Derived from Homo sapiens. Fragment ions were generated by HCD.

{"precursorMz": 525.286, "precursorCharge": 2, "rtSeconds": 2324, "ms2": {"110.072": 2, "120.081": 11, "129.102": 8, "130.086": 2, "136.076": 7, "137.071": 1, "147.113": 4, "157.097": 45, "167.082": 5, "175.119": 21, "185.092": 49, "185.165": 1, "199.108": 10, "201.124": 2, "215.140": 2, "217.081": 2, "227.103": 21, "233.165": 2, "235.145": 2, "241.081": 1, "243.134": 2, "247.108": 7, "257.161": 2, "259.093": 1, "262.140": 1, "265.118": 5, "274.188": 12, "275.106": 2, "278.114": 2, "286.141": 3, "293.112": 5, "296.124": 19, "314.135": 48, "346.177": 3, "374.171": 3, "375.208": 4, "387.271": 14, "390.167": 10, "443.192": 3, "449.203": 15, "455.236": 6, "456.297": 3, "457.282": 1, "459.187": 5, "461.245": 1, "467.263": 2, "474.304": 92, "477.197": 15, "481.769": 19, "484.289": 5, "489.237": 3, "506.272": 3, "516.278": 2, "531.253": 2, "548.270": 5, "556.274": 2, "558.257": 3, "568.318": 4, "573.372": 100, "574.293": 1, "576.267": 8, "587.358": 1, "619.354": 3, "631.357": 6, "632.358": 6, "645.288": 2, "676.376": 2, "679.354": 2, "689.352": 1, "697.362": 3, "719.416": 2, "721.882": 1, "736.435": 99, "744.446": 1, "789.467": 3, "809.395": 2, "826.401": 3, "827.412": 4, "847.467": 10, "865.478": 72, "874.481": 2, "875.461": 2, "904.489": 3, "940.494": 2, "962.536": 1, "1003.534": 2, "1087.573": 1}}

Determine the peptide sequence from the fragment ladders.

The precursor's neutral mass is 1048.557 Da, given m/z 525.286 and charge 2+.

We read the y series from the C-terminus, starting from water plus a proton (19.018):
y1 175.119: +156.101 = R
y2 274.188: +99.069 = V
y3 387.271: +113.083 = L/I
y4 474.304: +87.033 = S
y5 573.372: +99.068 = V
y6 736.435: +163.063 = Y
y7 865.478: +129.043 = E
y8 962.536: +97.058 = P
The gap from the last y ion to the whole peptide (MH+) is 87.03, which corresponds to S

b series | from N-terminus | start H+ (1.007):
b2 185.092: +184.085 = maybe P + S; order not shown
b3 314.135: +129.043 = E
b4 477.197: +163.062 = Y
b5 576.267: +99.070 = V

We match the spectrum to SPEYVSLVR, calculated mass 1048.555 Da. Note that the steps do not separate L from I.

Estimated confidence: 0.99
Fragment annotation: 136.08: imm. Y | 157.10: a2 | 167.08: b2-H2O | 175.12: y1 | 185.09: b2 | 199.11: internal PE-CO | 201.12: internal SL | 227.10: internal PE | 257.16: y2-NH3 | 265.12: internal EY-CO | 274.19: y2 | 286.14: a3 | 293.11: internal EY | 296.12: b3-H2O | 314.14: b3 | 387.27: y3 | 390.17: internal PEY | 449.20: a4 | 456.30: y4-H2O | 457.28: y4-NH3 | 459.19: b4-H2O | 474.30: y4 | 477.20: b4 | 481.77: y8++ | 489.24: internal PEYV | 516.28: prec-H2O++ | 548.27: a5 | 558.26: b5-H2O | 573.37: y5 | 576.27: b5 | 645.29: b6-H2O | 689.35: internal PEYVSL | 719.42: y6-NH3 | 736.44: y6 | 847.47: y7-H2O | 865.48: y7 | 962.54: y8